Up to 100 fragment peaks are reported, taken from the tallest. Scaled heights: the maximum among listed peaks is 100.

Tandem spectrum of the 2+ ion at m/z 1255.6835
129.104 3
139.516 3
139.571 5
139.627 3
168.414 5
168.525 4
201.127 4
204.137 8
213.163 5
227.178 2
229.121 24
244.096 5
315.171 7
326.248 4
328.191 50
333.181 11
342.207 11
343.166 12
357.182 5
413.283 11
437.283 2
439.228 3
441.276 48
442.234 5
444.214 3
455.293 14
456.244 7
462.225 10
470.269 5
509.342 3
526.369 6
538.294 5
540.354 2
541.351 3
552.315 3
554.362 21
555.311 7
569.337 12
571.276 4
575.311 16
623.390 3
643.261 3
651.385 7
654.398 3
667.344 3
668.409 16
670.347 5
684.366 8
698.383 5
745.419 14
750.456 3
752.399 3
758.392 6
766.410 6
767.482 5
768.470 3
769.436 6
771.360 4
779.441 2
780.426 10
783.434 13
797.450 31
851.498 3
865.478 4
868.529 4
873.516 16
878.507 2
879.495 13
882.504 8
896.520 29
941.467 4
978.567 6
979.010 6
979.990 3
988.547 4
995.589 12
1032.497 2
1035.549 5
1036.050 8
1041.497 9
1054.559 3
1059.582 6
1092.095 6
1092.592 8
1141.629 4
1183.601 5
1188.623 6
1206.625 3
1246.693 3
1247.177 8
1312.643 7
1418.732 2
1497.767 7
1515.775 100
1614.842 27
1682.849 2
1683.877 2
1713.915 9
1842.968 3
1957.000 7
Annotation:
mz,ion
1515.775,y14
328.191,b3
441.276,b4
797.450,b7
896.520,b8
1614.842,y15
229.121,b2
554.362,b5
873.516,y8
575.311,y5
668.409,b6
455.293,int. EVLI
745.419,y7
879.495,b8-17
995.589,b9
343.166,int. NEV
333.181,y3
342.207,int. EVL
413.283,a4
780.426,b7-17
462.225,y4
1713.915,y16
1092.592,y20^2+ 13C
204.137,y2
1036.050,y19^2+ 13C
1247.177,parent-17^2+
1497.767,y14-18
651.385,b6-17
315.171,y3-18
1957.000,y18
979.010,y18^2+
978.567,b9-17
1188.623,y11
526.369,a5
1059.582,y10
758.392,y14^2+
1092.095,y20^2+
442.234,int. NEVV
1035.549,y19^2+
470.269,int. LINE
213.163,int. VL
244.096,int. NE
357.182,int. INE
988.547,y9
1141.629,y21^2+
868.529,a8
201.127,a2
326.248,int. VLI
1842.968,y17
444.214,y4-18
129.104,y1-18
643.261,int. PTEEAD
878.507,b8-18
1418.732,y13
779.441,b7-18
227.178,int. LI
Candidate: VEVLINEVVPTEEADKGILEEGK [high, 99%]
Cleavages seen: 18 of 22
Organism: Carnobacterium maltaromaticum

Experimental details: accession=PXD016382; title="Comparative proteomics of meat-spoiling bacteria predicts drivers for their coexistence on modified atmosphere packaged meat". Recorded for this sample: material: bacterial cells; medium: meat simulation medium; time: exponential growth phase. Proteins were digested with trypsin. Acquisition details: instrument Q Exactive HF-X, fragmentation HCD.